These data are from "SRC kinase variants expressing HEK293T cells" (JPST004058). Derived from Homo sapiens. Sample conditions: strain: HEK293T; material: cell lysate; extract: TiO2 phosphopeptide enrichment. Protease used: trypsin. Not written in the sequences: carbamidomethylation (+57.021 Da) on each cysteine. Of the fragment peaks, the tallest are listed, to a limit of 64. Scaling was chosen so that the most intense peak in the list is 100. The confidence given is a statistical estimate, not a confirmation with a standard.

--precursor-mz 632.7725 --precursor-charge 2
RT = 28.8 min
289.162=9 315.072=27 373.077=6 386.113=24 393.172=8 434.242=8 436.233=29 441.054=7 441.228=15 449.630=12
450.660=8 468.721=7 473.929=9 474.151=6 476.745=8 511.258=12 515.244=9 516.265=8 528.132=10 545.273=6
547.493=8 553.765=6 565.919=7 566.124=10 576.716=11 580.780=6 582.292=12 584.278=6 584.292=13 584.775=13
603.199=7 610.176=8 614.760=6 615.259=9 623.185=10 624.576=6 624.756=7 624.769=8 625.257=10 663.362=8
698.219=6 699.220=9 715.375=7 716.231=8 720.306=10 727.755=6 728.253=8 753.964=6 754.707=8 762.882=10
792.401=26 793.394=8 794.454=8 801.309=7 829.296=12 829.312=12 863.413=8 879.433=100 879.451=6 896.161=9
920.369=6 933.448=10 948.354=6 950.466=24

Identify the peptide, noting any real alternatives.
Y(ph)AASENIFNR (confident)

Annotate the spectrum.
y2 = 289.162, b2 = 315.072, b3 = 386.113, y3 = 436.233, y9++ = 511.258, y5 = 663.362, b6-H2O = 698.219, b6 = 716.231, y6 = 792.401, b7 = 829.312, y7 = 879.433, y8-NH3 = 933.448, y8 = 950.466

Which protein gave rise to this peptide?
Serine/threonine-protein phosphatase 4 regulatory subunit 1 (PPP4R1, Q8TF05), residues 54 to 63.